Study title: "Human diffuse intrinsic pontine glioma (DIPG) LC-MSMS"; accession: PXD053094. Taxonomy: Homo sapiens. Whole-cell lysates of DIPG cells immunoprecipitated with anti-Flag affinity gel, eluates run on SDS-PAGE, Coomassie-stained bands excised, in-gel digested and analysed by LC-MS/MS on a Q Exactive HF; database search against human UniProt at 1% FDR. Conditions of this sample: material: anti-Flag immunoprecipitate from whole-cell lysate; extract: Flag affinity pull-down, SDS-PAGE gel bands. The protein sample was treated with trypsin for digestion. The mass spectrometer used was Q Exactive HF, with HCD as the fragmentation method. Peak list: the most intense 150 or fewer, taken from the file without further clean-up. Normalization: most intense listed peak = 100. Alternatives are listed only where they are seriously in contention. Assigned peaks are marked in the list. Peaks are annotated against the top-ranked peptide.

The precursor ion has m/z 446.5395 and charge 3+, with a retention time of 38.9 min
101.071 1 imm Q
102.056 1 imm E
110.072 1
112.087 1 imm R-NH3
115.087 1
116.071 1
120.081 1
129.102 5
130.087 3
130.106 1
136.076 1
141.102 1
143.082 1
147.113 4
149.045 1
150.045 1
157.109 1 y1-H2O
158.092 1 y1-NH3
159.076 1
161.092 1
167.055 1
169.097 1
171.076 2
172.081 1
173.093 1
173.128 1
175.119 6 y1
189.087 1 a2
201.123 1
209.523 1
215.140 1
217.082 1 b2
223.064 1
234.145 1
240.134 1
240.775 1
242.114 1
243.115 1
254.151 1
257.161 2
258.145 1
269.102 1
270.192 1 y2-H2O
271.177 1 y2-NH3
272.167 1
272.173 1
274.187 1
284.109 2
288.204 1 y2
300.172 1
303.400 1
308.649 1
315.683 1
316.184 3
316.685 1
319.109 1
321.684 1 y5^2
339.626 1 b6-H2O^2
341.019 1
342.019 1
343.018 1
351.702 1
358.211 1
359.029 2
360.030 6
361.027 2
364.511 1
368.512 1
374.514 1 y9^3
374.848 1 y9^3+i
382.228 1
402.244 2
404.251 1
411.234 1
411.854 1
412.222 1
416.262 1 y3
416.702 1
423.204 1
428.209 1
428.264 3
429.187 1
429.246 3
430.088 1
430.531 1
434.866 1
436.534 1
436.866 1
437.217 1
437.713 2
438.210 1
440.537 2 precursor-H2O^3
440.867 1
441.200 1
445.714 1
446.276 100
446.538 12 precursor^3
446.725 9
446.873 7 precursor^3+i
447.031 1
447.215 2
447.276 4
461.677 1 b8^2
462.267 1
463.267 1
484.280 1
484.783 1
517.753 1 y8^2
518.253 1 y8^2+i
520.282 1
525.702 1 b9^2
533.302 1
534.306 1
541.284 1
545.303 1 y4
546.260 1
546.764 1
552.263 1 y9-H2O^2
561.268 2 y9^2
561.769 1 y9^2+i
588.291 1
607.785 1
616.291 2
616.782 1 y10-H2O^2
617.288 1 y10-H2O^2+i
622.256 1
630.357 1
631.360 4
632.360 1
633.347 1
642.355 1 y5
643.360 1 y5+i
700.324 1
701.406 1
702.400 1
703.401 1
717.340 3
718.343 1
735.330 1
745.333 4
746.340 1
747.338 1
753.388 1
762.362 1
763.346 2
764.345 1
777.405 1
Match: SESPKEPEQLR with a calcium ion in place of two protons (+37.947 Da) (unlocalised) - fairly high, 90%